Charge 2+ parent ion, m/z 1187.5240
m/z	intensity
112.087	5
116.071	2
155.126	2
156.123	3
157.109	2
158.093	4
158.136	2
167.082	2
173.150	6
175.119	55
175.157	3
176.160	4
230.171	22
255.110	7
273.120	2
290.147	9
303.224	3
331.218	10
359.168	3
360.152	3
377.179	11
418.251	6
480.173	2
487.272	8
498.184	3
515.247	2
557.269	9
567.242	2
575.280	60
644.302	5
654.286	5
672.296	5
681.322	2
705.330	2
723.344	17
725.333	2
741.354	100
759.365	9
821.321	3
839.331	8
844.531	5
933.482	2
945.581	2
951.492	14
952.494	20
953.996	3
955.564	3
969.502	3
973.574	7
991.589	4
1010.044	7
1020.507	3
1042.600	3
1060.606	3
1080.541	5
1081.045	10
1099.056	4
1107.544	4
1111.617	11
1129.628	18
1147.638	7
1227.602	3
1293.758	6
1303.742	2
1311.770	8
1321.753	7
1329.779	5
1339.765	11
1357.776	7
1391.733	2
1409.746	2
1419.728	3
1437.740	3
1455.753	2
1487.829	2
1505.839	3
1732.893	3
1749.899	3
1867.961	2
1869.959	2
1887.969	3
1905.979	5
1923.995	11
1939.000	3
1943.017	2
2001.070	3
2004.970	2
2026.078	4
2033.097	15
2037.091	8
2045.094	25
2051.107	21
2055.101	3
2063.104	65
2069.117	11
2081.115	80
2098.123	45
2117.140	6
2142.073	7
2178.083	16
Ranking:
* [TMT6plex]-TSS[Phospho]K[TMT6plex]ESS[Phospho]PIPS[Phospho]PTSDR, uncertain
* [TMT6plex]-TSSK[TMT6plex]ES[Phospho]S[Phospho]PIPS[Phospho]PTSDR, uncertain
Too few site-determining ions to place the modification firmly.
Protein: Spectrin beta chain, non-erythrocytic 1 (SPTBN1, Q01082)
Protein's organism: Homo sapiens
Explained peaks, assuming the first: 112.087: Imm-R-NH3 | 157.109: y1-H2O | 158.093: y1-NH3 | 175.119: y1 | 230.171: whole tag | 273.120: y2-NH3 | 290.147: y2 | 303.224: a1 | 331.218: b1 | 359.168: y3-H2O | 360.152: y3-NH3 | 377.179: y3 | 418.251: b2 | 487.272: b3-H3PO4 | 557.269: y5-H2O | 567.242: b3-H2O | 575.280: y5 | 644.302: y6-H3PO4 | 741.354: y7-H3PO4 | 759.365: b9-H2O 2+ | 821.321: y7-H2O | 839.331: y7 | 844.531: b4-H3PO4 | 951.492: y9-H3PO4 | 973.574: b5-H3PO4 | 1060.606: b6-H3PO4 | 1227.602: b7-H3PO4 | 1437.740: b9-H3PO4

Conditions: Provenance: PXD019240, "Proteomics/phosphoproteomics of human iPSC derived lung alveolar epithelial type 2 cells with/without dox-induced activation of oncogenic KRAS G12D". Source species: Homo sapiens. Peptides were produced with trypsin as the protease. The spectra were recorded on Q Exactive HF-X. Charge deconvolution was applied to those fragments whose charge was readable.